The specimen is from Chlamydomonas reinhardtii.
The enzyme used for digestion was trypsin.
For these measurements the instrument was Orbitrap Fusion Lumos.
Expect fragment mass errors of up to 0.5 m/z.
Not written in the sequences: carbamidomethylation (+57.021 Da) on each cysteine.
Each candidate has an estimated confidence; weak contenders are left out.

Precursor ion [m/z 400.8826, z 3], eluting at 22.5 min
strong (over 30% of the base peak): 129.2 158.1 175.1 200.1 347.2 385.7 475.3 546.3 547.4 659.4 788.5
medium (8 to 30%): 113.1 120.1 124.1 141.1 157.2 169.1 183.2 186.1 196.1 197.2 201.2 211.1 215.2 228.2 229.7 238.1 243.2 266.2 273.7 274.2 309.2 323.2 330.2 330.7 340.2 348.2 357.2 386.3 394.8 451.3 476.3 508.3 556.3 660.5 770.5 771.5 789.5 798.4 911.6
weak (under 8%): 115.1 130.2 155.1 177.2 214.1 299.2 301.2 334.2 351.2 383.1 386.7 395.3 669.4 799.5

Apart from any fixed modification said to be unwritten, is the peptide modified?
No, there is none to report.

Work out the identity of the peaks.
- 175.1: y1
- 347.2: y3
- 475.3: y4
- 546.3: y5
- 273.7: y5²⁺
- 183.2: y5³⁺
- 659.4: y6
- 788.5: y7
- 394.8: y7²⁺
- 451.3: y8²⁺
- 301.2: y8³⁺
- 508.3: y9²⁺
- 186.1: b2
- 911.6: b9
- 770.5: y7-H2O
- 169.1: b2-NH3
- 158.1: a2
- 330.2: y6²⁺ or y3-NH3
- 476.3: y4 isotope
- 547.4: y5 isotope
- 660.5: y6 isotope
- 789.5: y7 isotope

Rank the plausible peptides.
#1 NANLEIAKGDR | 99%

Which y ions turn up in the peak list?
y1, y3, y4, y5, y6, y7, y8 and y9.